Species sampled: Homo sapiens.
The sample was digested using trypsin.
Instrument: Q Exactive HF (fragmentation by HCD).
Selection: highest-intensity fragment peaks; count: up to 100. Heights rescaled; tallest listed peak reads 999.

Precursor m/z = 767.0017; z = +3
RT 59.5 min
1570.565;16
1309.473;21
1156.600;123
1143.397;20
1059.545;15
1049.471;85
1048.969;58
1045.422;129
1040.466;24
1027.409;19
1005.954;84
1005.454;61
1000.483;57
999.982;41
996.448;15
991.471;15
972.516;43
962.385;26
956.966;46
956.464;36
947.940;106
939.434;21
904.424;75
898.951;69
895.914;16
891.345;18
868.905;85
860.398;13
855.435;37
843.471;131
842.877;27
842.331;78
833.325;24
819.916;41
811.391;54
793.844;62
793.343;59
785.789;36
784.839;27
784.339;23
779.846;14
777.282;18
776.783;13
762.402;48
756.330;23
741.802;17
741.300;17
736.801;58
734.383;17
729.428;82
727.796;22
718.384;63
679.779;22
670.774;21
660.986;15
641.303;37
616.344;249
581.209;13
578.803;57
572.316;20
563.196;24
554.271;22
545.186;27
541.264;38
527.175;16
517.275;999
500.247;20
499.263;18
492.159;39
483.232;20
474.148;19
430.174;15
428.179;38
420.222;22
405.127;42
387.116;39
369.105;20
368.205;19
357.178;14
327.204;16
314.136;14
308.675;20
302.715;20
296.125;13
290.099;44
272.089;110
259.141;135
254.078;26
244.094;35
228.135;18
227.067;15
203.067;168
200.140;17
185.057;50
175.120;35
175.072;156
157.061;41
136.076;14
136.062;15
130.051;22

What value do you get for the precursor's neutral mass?
Result 2297.983 Da; calc: (m/z − 1.00728) × 3.

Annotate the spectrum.
175.120 = y1 +R; 420.222 = y4 +SSA; 517.275 = y5 +P; 259.141 = y5++; 616.344 = y6 +V; 308.675 = y6++; 729.428 = y7 +L; 843.471 = y8 +N; 972.516 = y9 +E; 1059.545 = y10 +S; 1156.600 = y11 +P; 578.803 = y11++; 811.391 = y15++; 868.905 = y16++ +D; 904.424 = y17++ +A; 947.940 = y18++ +S; 1005.454 = y19++ +D; 1048.969 = y20++ +S; 203.067 = b2 +DS; 290.099 = b3 +S; 405.127 = b4 +D; 492.159 = b5 +S; 563.196 = b6 +A; 891.345 = b9 +DGR; 962.385 = b10 +A; 1143.397 = b11 +T(ph); 1570.565 = b15; 785.789 = b15++; 842.331 = b16++ +L; 499.263 = y5-H2O; 500.247 = y5-NH3; 762.402 = y15-H3PO4++; 819.916 = y16-H3PO4++; 860.398 = y16-NH3++; 855.435 = y17-H3PO4++; 895.914 = y17-NH3++; 898.951 = y18-H3PO4++; 939.434 = y18-NH3++; 956.464 = y19-H3PO4++; 996.448 = y19-H2O++; 999.982 = y20-H3PO4++; 185.057 = b2-H2O; 272.089 = b3-H2O; 387.116 = b4-H2O; 474.148 = b5-H2O; 545.186 = b6-H2O; 1045.422 = b11-H3PO4; 1309.473 = b13-H2O; 679.779 = b14-H3PO4++; 736.801 = b15-H3PO4++; 776.783 = b15-H2O++; 777.282 = b15-NH3++; 793.343 = b16-H3PO4++; 833.325 = b16-H2O++; 842.877 = b17-H3PO4++; 175.072 = a2; 200.140 = internal NL-CO; 228.135 = internal NL; 244.094 = internal EN; 296.125 = internal PSE-H2O; 314.136 = internal PSE; 327.204 = internal NLV; 357.178 = internal ENL; 428.179 = internal PSEN; 541.264 = internal PSENL; 793.844 = b16-H3PO4++ 13C; 956.966 = y19-H3PO4++ 13C; 1000.483 = y20-H3PO4++ 13C; 1005.954 = y19++ 13C; 1049.471 = y20++ 13C

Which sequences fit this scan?
DSSDSADGRAT(ph)PSENLVPSSAR
Match confidence: 99%
Close rivals: none close

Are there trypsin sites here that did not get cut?
1: after R9.

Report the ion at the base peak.
m/z 517.275 corresponds to y5, i.e. the last 5 residues (PSSAR), charge 1+.

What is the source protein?
Cleavage and polyadenylation specificity factor subunit 7 (CPSF7, Q8N684), residues 193 to 214.